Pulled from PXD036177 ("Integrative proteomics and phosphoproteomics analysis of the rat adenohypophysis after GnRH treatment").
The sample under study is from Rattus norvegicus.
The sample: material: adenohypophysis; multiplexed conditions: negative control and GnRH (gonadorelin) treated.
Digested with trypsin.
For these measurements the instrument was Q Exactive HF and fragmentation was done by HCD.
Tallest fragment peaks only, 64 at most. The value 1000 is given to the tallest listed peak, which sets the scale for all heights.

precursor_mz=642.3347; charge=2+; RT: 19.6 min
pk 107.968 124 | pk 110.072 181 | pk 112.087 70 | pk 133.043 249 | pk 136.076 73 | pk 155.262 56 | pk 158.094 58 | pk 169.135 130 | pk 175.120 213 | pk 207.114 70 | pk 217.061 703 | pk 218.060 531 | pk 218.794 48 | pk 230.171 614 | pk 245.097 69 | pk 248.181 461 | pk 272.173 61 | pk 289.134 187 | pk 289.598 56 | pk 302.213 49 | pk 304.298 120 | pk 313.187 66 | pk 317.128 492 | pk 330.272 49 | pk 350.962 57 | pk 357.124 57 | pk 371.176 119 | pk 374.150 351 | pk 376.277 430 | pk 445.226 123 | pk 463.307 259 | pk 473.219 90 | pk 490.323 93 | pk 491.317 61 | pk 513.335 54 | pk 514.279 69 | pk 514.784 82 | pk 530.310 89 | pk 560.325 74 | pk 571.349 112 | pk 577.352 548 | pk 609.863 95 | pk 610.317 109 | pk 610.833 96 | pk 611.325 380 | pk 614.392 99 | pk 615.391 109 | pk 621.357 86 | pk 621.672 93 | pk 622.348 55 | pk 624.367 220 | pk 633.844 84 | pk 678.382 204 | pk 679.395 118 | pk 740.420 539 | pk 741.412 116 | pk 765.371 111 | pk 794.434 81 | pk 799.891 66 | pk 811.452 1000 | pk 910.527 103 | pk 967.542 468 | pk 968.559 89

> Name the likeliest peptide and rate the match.
C(+57.02)GVGVAYNSK(+229.16)
Conf.: very strong

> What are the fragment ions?
133.043,a1
136.076,immonium Y
218.060,b2
230.171,intact tag
289.134,a3
313.187,internal-GVGV
317.128,b3
374.150,b4
376.277,y1
445.226,a5
463.307,y2
473.219,b5
560.325,y3-NH3
577.352,y3
740.420,y4
811.452,y5
910.527,y6
967.542,y7